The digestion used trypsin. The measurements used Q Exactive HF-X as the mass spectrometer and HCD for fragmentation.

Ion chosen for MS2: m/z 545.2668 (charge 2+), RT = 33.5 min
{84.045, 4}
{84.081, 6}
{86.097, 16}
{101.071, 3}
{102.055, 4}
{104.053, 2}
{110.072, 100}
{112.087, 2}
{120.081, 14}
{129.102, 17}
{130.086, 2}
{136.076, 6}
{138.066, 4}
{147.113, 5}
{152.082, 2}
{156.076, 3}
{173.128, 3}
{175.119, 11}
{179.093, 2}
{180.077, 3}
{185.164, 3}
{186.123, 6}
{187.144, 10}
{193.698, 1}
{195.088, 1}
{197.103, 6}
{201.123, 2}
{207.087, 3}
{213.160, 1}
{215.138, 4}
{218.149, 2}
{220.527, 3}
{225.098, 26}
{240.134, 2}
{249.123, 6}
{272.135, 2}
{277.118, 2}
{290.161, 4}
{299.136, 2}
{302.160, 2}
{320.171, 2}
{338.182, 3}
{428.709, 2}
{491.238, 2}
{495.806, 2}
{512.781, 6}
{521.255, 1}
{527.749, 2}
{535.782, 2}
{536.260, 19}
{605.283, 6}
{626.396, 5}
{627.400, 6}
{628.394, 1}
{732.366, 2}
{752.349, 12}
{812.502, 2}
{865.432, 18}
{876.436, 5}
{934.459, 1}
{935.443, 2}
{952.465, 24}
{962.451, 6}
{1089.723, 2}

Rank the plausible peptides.
HSLFNAMNR [99%]

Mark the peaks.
[(86.097, "L/I immonium"), (104.053, "M immonium"), (110.072, "H immonium"), (112.087, "R-NH3 immonium"), (120.081, "F immonium"), (173.128, "int SL-CO"), (175.119, "y1"), (197.103, "a2"), (201.123, "int SL"), (207.087, "b2-H2O"), (225.098, "b2"), (272.135, "y2-NH3"), (320.171, "b3-H2O"), (338.182, "b3"), (491.238, "y4"), (536.260, "parent-H2O++"), (605.283, "y5"), (752.349, "y6"), (865.432, "y7"), (934.459, "y8-H2O"), (935.443, "y8-NH3"), (952.465, "y8")]

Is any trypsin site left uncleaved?
None.

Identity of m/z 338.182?
m/z 338.182 represents b3, namely the first 3 residues (HSL), charge 1+.